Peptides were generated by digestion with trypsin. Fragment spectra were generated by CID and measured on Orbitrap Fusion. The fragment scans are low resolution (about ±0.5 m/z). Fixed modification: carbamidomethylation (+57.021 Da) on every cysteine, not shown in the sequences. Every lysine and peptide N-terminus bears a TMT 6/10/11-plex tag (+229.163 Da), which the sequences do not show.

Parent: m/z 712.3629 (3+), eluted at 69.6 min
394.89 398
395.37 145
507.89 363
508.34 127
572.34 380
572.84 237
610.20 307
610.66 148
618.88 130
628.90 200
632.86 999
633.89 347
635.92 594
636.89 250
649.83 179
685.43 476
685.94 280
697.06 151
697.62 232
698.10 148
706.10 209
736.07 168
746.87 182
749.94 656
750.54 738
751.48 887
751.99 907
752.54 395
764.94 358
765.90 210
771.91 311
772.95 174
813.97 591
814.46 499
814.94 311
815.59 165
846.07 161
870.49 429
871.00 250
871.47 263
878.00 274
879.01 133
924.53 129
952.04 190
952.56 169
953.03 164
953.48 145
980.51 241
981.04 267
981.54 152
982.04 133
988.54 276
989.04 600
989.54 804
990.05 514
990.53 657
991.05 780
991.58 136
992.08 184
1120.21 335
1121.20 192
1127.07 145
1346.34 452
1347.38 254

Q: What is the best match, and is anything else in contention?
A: GCADRPEELLEQLYGR
Assignment confidence: 0.99
Next best: none close

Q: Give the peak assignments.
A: y3+ 394.89, y4+ 507.89, b8++ 572.34, y5-NH3+ 618.88, b9++ 628.90, b4+ 632.86, b4+ iso1 633.89, y5+ 635.92, y5+ iso1 636.89, b10++ 685.43, precursor-H2O+++ 706.10, b11++ 750.54, y12++ 751.99, y6+ 764.94, y6+ iso1 765.90, b12++ 813.97, b13++ 870.49, y7+ 878.00, y7+ iso1 879.01, y15++ 924.53, b14++ 952.04, b15++ 981.04, y9+ 1120.21, y9+ iso1 1121.20, y11+ 1346.34, y11+ iso1 1347.38

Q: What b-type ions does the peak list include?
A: b4, b8, b9, b10, b11, b12, b13, b14 and b15.

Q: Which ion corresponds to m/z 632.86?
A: For m/z 632.86, the assignment is b4+: the first 4 residues (GCAD), charge 1+.